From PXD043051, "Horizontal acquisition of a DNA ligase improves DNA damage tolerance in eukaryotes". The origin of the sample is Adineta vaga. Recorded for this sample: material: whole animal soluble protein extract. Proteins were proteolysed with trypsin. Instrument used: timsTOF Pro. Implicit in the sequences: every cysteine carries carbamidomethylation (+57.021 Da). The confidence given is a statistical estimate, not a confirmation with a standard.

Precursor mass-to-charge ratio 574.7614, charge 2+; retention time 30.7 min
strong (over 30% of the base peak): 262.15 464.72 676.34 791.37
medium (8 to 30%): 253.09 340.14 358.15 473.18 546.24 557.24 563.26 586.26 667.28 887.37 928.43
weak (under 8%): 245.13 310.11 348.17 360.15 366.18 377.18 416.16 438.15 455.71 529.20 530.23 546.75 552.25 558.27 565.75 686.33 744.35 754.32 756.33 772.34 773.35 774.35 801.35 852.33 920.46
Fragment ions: 791.37 y6 | 676.34 y5 | 464.72 y7++ | 262.15 y2 | 563.26 y4 | 473.18 b4 | 928.43 y7 | 358.15 b3 | 586.26 b5 | 340.14 b3-H2O | 887.37 b7 | 253.09 int(HD) | 377.18 y3 | 558.27 a5 | 416.16 int(YHD) | 366.18 int(HDL) | 552.25 int(HDLW) | 773.35 y6-H2O | 455.71 y7-H2O++ | 530.23 int(DLWD) | 772.34 b6 | 360.15 y3-NH3 | 565.75 prec-H2O++ | 744.35 a6 | 245.13 y2-NH3
Call: GYHDLWDSR (prob. 99%)
Mods: none; Share of listed intensity explained: 84%; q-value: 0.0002; Residues whose order the peaks leave open: G1-Y2, S8-R9